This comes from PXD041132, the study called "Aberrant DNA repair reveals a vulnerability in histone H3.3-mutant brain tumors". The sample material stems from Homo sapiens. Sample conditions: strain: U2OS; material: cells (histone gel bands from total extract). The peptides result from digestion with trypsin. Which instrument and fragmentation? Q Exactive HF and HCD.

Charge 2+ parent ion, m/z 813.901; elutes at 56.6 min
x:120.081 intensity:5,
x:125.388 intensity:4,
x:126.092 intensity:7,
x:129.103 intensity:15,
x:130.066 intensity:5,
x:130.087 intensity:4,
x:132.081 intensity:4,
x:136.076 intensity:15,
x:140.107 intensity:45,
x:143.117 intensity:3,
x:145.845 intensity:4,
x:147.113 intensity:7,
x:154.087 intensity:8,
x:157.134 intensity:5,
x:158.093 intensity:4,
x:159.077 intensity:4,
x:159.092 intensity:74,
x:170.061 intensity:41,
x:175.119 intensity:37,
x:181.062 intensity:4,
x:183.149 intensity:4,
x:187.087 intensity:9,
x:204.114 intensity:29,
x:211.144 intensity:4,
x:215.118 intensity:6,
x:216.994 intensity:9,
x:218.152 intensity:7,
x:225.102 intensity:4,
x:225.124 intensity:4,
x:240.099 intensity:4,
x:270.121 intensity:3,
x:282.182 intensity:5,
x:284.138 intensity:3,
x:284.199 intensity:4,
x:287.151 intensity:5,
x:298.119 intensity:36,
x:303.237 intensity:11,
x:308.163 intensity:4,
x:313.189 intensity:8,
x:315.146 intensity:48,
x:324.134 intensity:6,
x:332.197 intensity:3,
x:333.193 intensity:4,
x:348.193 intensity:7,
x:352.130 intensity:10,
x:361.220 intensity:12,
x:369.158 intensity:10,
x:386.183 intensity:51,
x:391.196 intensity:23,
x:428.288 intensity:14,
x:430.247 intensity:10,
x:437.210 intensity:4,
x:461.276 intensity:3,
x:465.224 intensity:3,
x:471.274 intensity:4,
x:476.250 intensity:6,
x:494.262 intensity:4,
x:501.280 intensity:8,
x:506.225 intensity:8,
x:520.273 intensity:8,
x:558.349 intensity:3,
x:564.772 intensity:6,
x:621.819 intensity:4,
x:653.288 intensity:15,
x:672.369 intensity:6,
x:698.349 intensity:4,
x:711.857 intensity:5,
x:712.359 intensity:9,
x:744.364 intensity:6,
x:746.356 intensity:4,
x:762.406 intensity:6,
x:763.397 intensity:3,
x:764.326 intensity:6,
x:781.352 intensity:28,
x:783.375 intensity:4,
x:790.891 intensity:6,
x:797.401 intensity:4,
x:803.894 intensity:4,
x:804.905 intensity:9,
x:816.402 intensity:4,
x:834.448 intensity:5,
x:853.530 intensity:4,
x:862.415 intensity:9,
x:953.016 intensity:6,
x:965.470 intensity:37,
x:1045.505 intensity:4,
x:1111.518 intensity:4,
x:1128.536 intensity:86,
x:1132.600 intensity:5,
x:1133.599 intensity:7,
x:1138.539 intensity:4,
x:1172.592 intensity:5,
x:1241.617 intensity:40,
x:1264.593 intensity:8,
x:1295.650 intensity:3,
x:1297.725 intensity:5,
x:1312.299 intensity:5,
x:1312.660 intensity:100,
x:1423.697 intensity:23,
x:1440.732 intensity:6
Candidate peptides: {"WQAIYK(+56.03)QFDTDR": "fairly high, 90%"}
Chemical formula: C75H107N19O22; Monoisotopic mass: 1625.7838 Da; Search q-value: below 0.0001; Source protein: Calpain small subunit 1 (CAPNS1, P04632); Location: 174-185; Organism: Homo sapiens
Fragment assignments:
175.119	y1
391.196	y3
506.225	y4
653.288	y5
781.352	y6
965.470	y7
1128.536	y8
564.772	y8++
1241.617	y9
1312.660	y10
1440.732	y11
315.146	b2
386.183	b3
158.093	y1-NH3
764.326	y6-NH3
1111.518	y8-NH3
1423.697	y11-NH3
711.857	y11-H2O++
298.119	b2-NH3
369.158	b3-NH3
287.151	a2
804.905	precursor-H2O++
313.189	int(K(+56.03)Q)
348.193	int(YK(+56.03))
461.276	int(IYK(+56.03))
476.250	int(YK(+56.03)Q)
120.081	F immonium
136.076	Y immonium
159.092	W immonium